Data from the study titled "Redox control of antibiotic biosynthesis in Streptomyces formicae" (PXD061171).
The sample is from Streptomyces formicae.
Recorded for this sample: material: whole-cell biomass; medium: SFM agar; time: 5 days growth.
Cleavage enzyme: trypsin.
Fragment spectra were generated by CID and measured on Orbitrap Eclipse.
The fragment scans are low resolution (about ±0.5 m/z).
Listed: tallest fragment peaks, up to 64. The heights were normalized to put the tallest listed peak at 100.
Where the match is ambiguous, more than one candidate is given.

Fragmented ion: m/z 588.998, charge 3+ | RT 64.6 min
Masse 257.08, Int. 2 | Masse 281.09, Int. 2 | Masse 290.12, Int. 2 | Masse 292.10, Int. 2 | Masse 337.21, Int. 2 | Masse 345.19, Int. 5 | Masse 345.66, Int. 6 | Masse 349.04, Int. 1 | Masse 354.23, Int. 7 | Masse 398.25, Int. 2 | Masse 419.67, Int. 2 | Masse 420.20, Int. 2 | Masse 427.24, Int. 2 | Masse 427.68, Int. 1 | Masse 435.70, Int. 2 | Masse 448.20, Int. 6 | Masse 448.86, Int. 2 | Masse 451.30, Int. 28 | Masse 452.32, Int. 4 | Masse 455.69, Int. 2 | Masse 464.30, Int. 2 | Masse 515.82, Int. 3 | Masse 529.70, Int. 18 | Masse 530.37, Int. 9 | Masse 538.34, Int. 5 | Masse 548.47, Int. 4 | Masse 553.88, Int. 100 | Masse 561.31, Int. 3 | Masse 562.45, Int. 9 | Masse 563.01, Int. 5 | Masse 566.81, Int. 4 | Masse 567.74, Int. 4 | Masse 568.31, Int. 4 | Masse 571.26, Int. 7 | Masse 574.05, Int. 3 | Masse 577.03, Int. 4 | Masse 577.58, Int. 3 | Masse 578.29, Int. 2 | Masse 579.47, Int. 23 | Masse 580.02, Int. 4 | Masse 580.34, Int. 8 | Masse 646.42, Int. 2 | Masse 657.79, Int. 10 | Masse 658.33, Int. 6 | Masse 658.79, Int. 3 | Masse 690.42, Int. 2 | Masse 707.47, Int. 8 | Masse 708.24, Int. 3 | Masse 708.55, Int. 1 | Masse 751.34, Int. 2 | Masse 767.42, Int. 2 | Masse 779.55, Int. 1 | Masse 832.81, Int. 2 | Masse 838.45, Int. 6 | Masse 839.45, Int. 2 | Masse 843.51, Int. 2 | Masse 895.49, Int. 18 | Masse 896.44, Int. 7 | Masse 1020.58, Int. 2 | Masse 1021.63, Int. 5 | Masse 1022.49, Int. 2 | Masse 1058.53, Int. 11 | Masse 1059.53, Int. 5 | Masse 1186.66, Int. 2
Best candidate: (tmtpro)-VFTDAGYQQK(tmtpro), confident
PTMs: a TMTpro tag on the N-terminus and a TMTpro tag on K10
Theoretical neutral mass: 1763.9703 Da
Share of listed intensity explained: 42%
Taxon: Streptomyces formicae
Ion assignments: 451.30 [y1 +K(tmtpro)] | 579.47 [y2 +Q] | 707.47 [y3 +Q] | 354.23 [y3²⁺] | 435.70 [y4²⁺ +Y] | 464.30 [y5²⁺ +G] | 767.42 [b4] | 838.45 [b5 +A] | 895.49 [b6 +G] | 448.20 [b6²⁺] | 1058.53 [b7 +Y] | 529.70 [b7²⁺] | 1186.66 [b8 +Q] | 657.79 [b9²⁺ +Q] | 562.45 [y2-NH3] | 690.42 [y3-NH3] | 452.32 [y1 13C] | 839.45 [b5 13C] | 896.44 [b6 13C] | 1059.53 [b7 13C]